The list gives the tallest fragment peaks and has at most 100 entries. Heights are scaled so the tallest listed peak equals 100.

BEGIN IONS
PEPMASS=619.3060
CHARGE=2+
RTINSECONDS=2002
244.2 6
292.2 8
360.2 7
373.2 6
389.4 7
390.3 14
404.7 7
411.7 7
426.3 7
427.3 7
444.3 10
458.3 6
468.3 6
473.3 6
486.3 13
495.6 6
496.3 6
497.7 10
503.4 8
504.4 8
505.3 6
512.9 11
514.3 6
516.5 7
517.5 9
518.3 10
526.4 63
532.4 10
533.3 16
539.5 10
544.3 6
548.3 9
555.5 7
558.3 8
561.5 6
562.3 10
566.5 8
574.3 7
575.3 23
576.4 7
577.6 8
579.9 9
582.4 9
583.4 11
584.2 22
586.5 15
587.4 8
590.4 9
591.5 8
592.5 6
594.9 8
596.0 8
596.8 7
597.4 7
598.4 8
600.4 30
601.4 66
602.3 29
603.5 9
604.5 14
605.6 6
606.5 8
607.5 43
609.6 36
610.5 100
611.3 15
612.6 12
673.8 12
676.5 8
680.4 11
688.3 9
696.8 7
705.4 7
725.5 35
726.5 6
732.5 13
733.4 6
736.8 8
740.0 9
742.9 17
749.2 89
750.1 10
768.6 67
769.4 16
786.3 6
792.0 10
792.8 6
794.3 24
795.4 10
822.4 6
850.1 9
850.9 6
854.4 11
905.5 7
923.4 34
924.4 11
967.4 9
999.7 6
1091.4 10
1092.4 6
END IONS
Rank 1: GEKENFSGLEK (prob. 0.99)
Mods: none
Molecular formula: C53H84N14O20
Monoisotopic mass: 1236.5986 Da
Precursor error: -1.0 ppm
Matched intensity: 24%
Measured neutral mass: 1236.597 Da
Stretches of unproven order: G1-E2, S7-G8, L9-E10
Peak labels: y3 389.4 | y5 533.3 | y6 680.4 | y7 794.3 | y8 923.4 | y9^2 526.4 | b4 444.3 | b5 558.3 | b6 705.4 | b10 1091.4 | y8-H2O 905.5 | b4-H2O 426.3 | b6-NH3 688.3 | precursor-H2O^2 610.5 | y7 iso1 795.4 | y8 iso1 924.4 | b10 iso1 1092.4

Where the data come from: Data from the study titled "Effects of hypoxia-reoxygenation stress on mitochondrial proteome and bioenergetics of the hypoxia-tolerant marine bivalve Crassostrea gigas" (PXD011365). The biological source of the sample is Magallana gigas. The peptides result from digestion with trypsin. Ion dissociation was performed by CID. Low-resolution MS/MS; allow 0.5 m/z on fragment masses.